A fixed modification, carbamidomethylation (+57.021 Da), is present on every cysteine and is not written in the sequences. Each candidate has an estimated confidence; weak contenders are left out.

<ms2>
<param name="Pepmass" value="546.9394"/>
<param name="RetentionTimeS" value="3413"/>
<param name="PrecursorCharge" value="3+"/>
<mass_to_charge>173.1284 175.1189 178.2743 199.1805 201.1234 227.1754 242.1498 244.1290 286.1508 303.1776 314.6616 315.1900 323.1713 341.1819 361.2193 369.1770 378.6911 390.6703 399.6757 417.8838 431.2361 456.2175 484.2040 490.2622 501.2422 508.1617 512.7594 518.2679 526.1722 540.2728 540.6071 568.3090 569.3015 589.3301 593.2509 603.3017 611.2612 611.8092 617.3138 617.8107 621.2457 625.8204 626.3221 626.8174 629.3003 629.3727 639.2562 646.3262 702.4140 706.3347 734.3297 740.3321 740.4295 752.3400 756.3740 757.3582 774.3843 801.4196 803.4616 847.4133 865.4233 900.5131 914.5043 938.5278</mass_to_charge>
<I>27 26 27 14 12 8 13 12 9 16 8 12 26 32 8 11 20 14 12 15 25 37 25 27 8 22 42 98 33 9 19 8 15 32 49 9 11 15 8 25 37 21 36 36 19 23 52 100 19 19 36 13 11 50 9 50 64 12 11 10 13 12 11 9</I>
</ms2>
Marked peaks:
int. SI-CO	173.13
y1	175.12
int. II-CO	199.18
int. SI	201.12
int. II	227.18
int. IQ	242.15
y2-NH3	286.15
y2	303.18
y5-H2O²⁺	314.66
b4-H2O	369.18
y6-H2O²⁺	378.69
y3	431.24
y4-NH3	501.24
b5-H2O	508.16
y4	518.27
b5	526.17
a6	611.26
y10-H2O²⁺	617.81
b6-H2O	621.25
y10²⁺	626.82
y5-NH3	629.30
b6	639.26
y5	646.33
b7-H2O	734.33
b7	752.34
y6-H2O	756.37
y6-NH3	757.36
y6	774.38
b8-H2O	847.41
b8	865.42
Possible peptides:
  EGSIDIIIQQSQQR with an aluminium ion in place of three protons (+23.958 Da); the site is not settled (prob. 90%)
Protein: Mitochondrial morphogenesis protein SLD7 (SLD7, Q08457) | Position in protein: 150-163 | Protein's organism: Saccharomyces cerevisiae | Precursor neutral mass: 1637.796 Da

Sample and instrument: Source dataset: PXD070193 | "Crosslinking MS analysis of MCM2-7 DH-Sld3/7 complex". The origin of the sample is Saccharomyces cerevisiae. The protease used was trypsin. Mass spectrometer used: Orbitrap Fusion Lumos.